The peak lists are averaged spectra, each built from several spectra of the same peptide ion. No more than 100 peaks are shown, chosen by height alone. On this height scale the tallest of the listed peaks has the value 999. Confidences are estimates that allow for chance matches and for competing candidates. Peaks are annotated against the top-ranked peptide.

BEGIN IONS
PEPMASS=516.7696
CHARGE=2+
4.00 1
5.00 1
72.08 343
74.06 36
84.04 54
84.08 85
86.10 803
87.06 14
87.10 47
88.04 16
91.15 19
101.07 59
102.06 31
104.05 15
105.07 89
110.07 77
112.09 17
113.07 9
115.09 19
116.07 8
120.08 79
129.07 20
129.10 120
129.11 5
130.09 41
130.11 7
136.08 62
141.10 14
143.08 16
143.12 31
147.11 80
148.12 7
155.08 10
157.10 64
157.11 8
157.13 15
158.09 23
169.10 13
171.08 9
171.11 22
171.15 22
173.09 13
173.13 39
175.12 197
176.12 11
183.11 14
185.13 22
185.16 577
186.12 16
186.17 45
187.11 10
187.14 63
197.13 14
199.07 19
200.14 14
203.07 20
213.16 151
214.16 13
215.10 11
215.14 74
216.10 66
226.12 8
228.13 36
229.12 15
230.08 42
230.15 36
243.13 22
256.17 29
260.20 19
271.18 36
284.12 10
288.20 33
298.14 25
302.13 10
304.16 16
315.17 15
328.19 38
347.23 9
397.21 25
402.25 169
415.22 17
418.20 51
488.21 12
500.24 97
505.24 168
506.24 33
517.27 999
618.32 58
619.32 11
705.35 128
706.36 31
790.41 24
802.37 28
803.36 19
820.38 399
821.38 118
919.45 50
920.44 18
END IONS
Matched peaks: 86.10 -> imm(L/I), 185.16 -> a2, 820.38 -> y8, 72.08 -> imm(V), 175.12 -> y1, 505.24 -> y5, 213.16 -> b2, 705.35 -> y7, 821.38 -> y8 isotope, 618.32 -> y6, 84.04 -> imm(E-H2O), 418.20 -> y4, 919.45 -> y9, 87.10 -> imm(L/I) isotope, 186.17 -> a2 isotope, 328.19 -> b3, 506.24 -> y5 isotope, 706.36 -> y7 isotope, 102.06 -> imm(E), 802.37 -> y8-H2O, 397.21 -> b4-H2O, 158.09 -> y1-NH3, 203.07 -> int(DS), 803.36 -> y8-NH3, 920.44 -> y9 isotope, 112.09 -> imm(R-NH3), 415.22 -> b4, 304.16 -> y2, 88.04 -> imm(D), 315.17 -> int(LSGG), 214.16 -> b2 isotope, 488.21 -> y5-NH3, 619.32 -> y6 isotope, 176.12 -> y1 isotope, 215.10 -> int(VD), 284.12 -> int(VDS-H2O), 187.11 -> int(VD-CO), 302.13 -> int(VDS), 157.11 -> y1-H2O, 129.11 -> imm(R)
Best hit: LVDSLSGGER
Estimated confidence: 0.99
Modified residues: none | Formula: C42H73N13O17 | Theoretical neutral mass: 1031.5247 Da | Matched intensity: 55% | Protein: Iron(3+)-hydroxamate import ATP-binding protein FhuC (fhuC, P07821) | Residues: 144-153

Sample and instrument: Source species: Escherichia coli. Fragmentation method: HCD.